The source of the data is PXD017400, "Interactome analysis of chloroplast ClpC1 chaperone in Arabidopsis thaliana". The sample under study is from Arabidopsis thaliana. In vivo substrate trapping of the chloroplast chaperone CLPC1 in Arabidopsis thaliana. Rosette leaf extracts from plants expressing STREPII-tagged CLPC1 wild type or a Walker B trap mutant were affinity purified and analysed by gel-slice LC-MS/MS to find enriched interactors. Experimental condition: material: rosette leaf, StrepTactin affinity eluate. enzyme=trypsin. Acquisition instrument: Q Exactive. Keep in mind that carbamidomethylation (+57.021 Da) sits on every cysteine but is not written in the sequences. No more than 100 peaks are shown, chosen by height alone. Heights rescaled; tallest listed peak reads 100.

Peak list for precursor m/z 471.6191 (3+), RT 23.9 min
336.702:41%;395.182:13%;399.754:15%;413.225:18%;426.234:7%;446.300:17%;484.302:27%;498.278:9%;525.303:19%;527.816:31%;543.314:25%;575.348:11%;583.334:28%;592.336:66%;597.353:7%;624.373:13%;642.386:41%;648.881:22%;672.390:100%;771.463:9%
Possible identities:
1) VESKVVVPESVLK (strong, 90%)
Modifications: none
Error: +4.8 ppm
Share of listed intensity explained: 59%
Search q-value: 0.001
Organism: Arabidopsis thaliana
Marked peaks: 672.390 (y_6) | 642.386 (b_6) | 336.702 (y_6++) | 543.314 (b_5) | 648.881 (y_12-NH3++) | 525.303 (b_5-H2O) | 446.300 (y_4) | 624.373 (b_6-H2O) | 575.348 (y_5) | 771.463 (y_7) | 426.234 (b_4-H2O)